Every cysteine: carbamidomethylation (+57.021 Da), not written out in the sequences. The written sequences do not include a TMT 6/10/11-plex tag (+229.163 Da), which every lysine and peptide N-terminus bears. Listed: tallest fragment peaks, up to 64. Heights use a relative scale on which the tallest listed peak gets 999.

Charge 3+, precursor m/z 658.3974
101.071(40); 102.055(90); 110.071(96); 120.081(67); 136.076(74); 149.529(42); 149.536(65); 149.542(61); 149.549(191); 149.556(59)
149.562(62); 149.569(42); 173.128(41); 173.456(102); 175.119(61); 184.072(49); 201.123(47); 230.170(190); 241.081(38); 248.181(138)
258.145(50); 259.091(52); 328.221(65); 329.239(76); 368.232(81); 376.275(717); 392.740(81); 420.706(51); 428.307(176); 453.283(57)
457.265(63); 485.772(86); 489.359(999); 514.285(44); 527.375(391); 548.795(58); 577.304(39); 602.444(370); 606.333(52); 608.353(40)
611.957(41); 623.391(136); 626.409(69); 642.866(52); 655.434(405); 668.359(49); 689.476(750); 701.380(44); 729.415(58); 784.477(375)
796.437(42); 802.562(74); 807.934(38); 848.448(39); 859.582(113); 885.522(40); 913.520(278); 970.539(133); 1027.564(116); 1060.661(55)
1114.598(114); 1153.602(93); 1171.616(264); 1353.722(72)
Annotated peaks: 376.275 y1, 489.359 y2, 602.444 y3, 689.476 y4, 802.562 y5, 859.582 y6, 1060.661 y9, 329.239 b1, 428.307 b2, 527.375 b3, 655.434 b4, 784.477 b5, 913.520 b6, 970.539 b7, 1027.564 b8, 1114.598 b9, 1171.616 b10, 1153.602 b10-H2O, 1353.722 b12-H2O, 885.522 a6, 173.128 int(LS-CO), 201.123 int(LS), 241.081 int(EE-H2O), 258.145 int(SGL), 259.091 int(EE), 101.071 imm(Q), 102.055 imm(E), 230.170 tag ion
Putative peptide: VVVQEEGGSGLSLIK
ID confidence: secure
Modified residues: only the fixed ones | Theoretical neutral mass: 1972.1610 Da | Bonds covered: 14 of 14 | Source protein: Serine/threonine kinase-like domain-containing protein STKLD1 (STKLD1, Q8NE28) | Protein positions: 584-598 | Precursor neutral mass: 1972.170 Da

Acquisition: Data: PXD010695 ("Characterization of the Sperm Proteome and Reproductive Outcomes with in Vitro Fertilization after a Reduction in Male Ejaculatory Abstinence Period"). Taxonomy: Homo sapiens. Conditions of this sample: material: sperm from semen; clinical group: normal. The peptides result from digestion with trypsin. Spectra from Orbitrap Fusion, fragmentation method HCD.